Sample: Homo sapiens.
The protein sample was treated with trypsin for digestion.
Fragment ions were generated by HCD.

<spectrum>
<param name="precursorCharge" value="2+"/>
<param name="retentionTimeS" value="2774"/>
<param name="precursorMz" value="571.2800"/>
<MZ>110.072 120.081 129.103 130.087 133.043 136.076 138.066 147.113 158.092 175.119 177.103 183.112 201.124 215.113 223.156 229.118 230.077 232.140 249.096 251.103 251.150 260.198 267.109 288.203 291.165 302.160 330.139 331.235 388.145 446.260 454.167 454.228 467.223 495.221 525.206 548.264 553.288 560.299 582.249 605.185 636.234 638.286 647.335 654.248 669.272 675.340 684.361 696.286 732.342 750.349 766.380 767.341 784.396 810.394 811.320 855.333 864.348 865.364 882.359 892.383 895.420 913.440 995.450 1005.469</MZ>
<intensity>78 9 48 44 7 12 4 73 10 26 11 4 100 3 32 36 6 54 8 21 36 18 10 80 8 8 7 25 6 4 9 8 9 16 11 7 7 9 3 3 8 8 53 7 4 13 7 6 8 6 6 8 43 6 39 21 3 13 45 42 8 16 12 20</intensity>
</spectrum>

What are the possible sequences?
DLEHSNDALK
Assignment confidence: 0.99

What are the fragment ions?
a(2) at 201.12, imm H at 110.07, y(1) at 147.11, y(6) at 647.34, y(1)-H2O at 129.10, b(8) at 882.36, y(1)-NH3 at 130.09, y(7) at 784.40, b(7) at 811.32, b(2) at 229.12, y(3) at 331.24, y(2) at 260.20, b(4) at 495.22, y(8) at 913.44, b(9) at 995.45, int EH at 267.11, int HSND at 454.17, y(5) at 560.30, a(4) at 467.22, y(8)-H2O at 895.42, int EH-H2O at 249.10, y(7)-H2O at 766.38, int SNDA at 388.15, int ND at 230.08, b(6) at 696.29, y(4) at 446.26, b(5) at 582.25, b(8)-H2O at 864.35

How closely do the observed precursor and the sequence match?
theoretical_mz=571.2778; error=+3.8 ppm.

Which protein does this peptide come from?
Centromere-associated protein E (CENPE, Q02224), residues 1757 to 1766.

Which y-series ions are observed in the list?
y1, y2, y3, y4, y5, y6, y7 and y8.